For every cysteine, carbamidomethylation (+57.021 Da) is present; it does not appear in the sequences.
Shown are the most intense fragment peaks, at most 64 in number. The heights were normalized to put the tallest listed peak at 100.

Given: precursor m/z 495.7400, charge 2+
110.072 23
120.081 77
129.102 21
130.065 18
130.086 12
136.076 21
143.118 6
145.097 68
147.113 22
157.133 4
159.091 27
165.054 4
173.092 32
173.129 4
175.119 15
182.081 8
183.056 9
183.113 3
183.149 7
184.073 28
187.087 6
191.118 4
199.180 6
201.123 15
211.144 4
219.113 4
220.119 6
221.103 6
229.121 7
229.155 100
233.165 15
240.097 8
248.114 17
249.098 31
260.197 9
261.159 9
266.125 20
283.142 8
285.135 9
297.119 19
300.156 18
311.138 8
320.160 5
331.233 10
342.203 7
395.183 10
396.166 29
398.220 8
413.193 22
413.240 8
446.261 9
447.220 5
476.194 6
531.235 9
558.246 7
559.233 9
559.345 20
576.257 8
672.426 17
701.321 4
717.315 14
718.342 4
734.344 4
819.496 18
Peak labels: y(2) +PL = 229.155; b(2) +QH = 266.125; b(3) +F = 413.193; b(4) +Y = 576.257; y(2)-18 = 211.144; b(2)-18 = 248.114; b(2)-17 = 249.098; b(3)-18 = 395.183; b(3)-17 = 396.166; b(4)-18 = 558.246; b(4)-17 = 559.233; int(FY-28) = 283.142; int(HF) = 285.135; int(FY) = 311.138; imm. H = 110.072; imm. F = 120.081; imm. Y = 136.076; imm. W = 159.091
ID: QHFYWPL
Estimated confidence: moderate, 75%
Observed mass: 989.465 Da

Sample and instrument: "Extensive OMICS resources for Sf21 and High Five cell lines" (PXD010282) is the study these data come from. Species in the dataset: Spodoptera frugiperda and Trichoplusia ni. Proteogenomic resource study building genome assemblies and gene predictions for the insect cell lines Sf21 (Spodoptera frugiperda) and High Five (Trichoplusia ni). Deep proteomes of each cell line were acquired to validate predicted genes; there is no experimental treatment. Conditions of this sample: strain: Sf21; material: cells; extract: tryptic peptides, high pH reversed-phase prefractionated; method: MaxQuant Andromeda peak list, HCD FTMS. Digested with trypsin. Fragments with a clear isotope pattern were recalculated as singly charged ions.